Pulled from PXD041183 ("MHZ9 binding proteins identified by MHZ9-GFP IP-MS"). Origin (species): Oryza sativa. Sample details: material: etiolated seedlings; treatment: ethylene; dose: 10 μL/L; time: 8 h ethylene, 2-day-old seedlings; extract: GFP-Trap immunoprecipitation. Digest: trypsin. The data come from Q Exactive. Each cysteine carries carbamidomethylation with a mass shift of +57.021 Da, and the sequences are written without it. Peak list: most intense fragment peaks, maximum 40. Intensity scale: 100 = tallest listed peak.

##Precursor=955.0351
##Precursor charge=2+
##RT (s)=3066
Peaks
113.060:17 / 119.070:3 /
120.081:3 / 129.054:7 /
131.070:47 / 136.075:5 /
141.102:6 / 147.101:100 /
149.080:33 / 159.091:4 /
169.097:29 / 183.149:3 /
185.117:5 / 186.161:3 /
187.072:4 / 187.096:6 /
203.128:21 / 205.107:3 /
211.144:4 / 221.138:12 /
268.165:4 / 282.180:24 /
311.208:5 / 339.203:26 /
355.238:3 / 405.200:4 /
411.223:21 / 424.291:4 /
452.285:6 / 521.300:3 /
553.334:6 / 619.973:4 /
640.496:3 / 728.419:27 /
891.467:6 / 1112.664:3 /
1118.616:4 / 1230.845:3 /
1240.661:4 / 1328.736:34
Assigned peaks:
405.200  y3
728.419  y6
891.467  y7
1118.616  y9
1328.736  y11
268.165  b3
339.203  b4
452.285  b5
311.208  a4
424.291  a5
282.180  LPA internal
411.223  PALE internal
136.075  imm Y
Peptide call: GLPALEPLQVYPIIEEK (confidence 0.99)
Modified residues: none
Elemental formula: C90H145N19O26
Monoisotopic mass: 1908.0608 Da
Precursor mass error: -2.7 ppm
Explained intensity: 33%
Protein match: Os03g0332700 protein (Os03g0332700, A0A8J8YGB8)
Protein positions: 175-191
Protein's organism: Oryza sativa
Precursor neutral mass: 1908.056 Da
Stretches of unproven order: G1-P3, P7-L8, Q9-V10, P12-I14, E15-K17